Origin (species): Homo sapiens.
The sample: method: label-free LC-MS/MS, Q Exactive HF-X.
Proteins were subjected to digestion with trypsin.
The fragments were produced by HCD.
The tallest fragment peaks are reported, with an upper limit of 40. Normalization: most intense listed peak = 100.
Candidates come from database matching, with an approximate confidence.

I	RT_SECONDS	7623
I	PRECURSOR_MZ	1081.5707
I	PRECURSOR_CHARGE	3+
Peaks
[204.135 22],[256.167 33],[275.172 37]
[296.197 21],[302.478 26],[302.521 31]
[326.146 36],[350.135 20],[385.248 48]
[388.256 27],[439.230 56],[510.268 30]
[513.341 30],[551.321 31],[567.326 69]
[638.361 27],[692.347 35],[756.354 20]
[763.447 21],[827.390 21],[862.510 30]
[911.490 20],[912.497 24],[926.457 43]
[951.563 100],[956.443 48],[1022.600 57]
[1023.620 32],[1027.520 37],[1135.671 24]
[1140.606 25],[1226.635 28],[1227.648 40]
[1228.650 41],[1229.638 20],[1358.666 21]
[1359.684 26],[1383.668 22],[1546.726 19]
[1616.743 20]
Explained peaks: y4+ (385.25), y5+ +K (513.34), y9+ (951.56), y10+ +A (1022.60), y11+ +L (1135.67), b3+ +AIA (256.17), b8+ (756.35), b9+ +A (827.39), b10+ +V (926.46), b11+ +T (1027.52), b12+ +L (1140.61), b15+ +DAG (1383.67), int. PVV (296.20), int. PNN (326.15), int. YDA (350.14), int. PNNL (439.23), int. PNNLK (567.33)
Peptide candidates:
- AIAANEADAVTLDAGLVYDAYLAPNNLKPVVA (0.90)
Mods: none
Mass error: +1.0 ppm
Share of listed intensity explained: 50%
Backbone bonds with an ion: 12 of 31
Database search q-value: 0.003
Protein: Serotransferrin (TF, P02787)
Species: Homo sapiens
Termini: one end was not made by the enzyme
Order taken from the database: A1-A3, A4-D8, D13-G15, L16-Y21, P24-L27, P29-A32